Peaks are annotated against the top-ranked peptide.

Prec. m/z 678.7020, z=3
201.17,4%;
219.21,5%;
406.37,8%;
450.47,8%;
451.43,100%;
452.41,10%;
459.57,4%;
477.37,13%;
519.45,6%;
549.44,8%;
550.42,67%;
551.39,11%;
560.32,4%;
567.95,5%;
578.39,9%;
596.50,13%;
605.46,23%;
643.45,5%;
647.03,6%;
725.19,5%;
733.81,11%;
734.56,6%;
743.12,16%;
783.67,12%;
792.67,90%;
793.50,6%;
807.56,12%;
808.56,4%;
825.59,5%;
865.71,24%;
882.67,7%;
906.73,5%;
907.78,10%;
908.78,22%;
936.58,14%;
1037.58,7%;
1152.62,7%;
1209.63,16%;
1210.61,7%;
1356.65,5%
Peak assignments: y1 +K(itraq8) = 451.43; y4 +FQV = 825.59; y5 +G = 882.67; b1 +(itraq8)-T = 406.37; b2 +A = 477.37; b3 +T = 578.39; b5 +TQ = 807.56; b6 +E = 936.58; b7 +T = 1037.58; b7²⁺ = 519.45; b8 +D = 1152.62; b9 +G = 1209.63; b10 +F = 1356.65; b11²⁺ +Q = 743.12; b12²⁺ +V = 792.67; b3-H2O = 560.32; b8-H2O²⁺ = 567.95; b9-H2O²⁺ = 596.50; b11-H2O²⁺ = 733.81; b12-H2O²⁺ = 783.67; y2 or a3 = 550.42; b9²⁺ or y8-H2O²⁺ = 605.46; y1 isotope = 452.41; b9 isotope = 1210.61
Matches:
  (itraq8)-TATTQETDGFQVK(itraq8) (99%)
Modified residues: an iTRAQ 8-plex tag on the N-terminus and an iTRAQ 8-plex tag on K13; Calculated monoisotopic mass: 2033.0891 Da; Share of listed intensity explained: 78%; Bond coverage: 11 of 12; Source protein: SWI/SNF related, matrix associated, actin dependent regulator of chromatin, subfamily d, member 1 (Smarcd1, D3ZBS9); Location: 336-348; Order taken from the database: T4-Q5

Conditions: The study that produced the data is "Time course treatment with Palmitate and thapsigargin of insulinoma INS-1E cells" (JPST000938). Sample species: Rattus rattus. Conditions of this sample: material: INS-1E insulinoma cells; strain: INS-1E. The enzyme used for digestion was trypsin. Recorded with CID fragmentation (instrument: LTQ Orbitrap Velos). Fragment m/z values are accurate only to about 0.5.